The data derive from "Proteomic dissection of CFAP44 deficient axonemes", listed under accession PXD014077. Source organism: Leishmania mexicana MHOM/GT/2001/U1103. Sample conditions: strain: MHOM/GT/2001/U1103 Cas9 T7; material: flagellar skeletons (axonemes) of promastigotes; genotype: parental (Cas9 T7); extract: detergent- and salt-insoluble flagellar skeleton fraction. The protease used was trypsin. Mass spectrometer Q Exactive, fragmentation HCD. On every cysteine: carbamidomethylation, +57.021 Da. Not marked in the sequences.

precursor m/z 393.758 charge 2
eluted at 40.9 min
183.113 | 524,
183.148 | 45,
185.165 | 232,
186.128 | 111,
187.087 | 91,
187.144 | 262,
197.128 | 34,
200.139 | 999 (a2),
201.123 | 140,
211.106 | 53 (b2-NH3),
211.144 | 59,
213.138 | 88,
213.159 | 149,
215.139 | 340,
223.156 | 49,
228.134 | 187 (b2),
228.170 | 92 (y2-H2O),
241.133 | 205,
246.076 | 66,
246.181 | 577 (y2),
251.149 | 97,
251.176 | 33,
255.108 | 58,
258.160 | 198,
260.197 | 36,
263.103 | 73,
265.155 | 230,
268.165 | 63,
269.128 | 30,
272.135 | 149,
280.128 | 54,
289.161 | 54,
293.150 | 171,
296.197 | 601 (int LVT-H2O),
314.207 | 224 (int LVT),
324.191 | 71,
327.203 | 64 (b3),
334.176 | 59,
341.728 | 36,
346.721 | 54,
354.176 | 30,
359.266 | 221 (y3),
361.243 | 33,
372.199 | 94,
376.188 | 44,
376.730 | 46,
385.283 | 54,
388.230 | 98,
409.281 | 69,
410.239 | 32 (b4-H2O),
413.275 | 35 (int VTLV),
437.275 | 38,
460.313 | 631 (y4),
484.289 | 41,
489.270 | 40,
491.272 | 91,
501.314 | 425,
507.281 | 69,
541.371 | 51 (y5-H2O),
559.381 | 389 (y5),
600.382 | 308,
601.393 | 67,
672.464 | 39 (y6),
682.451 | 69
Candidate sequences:
1) NLVTLVK (prob. 0.98)
Modified residues: none
Bonds covered: 5 of 6
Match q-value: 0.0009
Source protein: Kinesin-like protein (LMXM_23_0560, E9AW71)
Organism: Leishmania mexicana
Stretches of unproven order: V6-K7